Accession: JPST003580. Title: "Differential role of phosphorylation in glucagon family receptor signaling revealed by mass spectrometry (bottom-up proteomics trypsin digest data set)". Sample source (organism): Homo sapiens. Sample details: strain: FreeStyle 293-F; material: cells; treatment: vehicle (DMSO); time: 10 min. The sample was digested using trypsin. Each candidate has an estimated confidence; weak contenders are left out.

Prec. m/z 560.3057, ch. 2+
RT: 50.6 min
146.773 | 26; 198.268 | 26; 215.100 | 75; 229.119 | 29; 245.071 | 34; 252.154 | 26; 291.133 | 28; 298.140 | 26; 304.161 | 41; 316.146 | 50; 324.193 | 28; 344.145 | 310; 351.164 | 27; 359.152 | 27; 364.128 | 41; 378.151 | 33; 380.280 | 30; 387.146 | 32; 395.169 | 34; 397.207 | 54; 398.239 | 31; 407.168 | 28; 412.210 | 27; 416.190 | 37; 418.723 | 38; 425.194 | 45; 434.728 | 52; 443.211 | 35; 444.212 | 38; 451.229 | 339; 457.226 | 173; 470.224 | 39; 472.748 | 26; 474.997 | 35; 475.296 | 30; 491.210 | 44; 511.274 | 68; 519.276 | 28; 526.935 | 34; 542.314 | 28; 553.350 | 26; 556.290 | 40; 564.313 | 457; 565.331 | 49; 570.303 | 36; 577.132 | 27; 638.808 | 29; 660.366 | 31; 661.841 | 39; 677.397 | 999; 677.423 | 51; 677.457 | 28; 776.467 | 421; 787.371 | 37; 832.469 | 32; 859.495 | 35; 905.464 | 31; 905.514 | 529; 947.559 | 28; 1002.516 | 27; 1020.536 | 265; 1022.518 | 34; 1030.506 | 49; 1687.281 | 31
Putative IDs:
#1 VDEVLLFER - 99%
Modifications: none; Calculated mass: 1118.5972 Da; Error: -0.3 ppm; Intensity explained: 69%; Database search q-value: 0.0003; Species: Homo sapiens; Precursor neutral mass: 1118.597 Da; Specificity: one end was not made by the enzyme; Order taken from the database: E8-R9
Peak labels:
ion	m/z
y2	304.16
y3	451.23
y4	564.31
y5	677.40
y6	776.47
y7	905.51
y8	1020.54
b2	215.10
b3	344.15
b4	443.21
y5-17	660.37
y8-18	1002.52
a3	316.15
int. EV	229.12
int. DEVL	457.23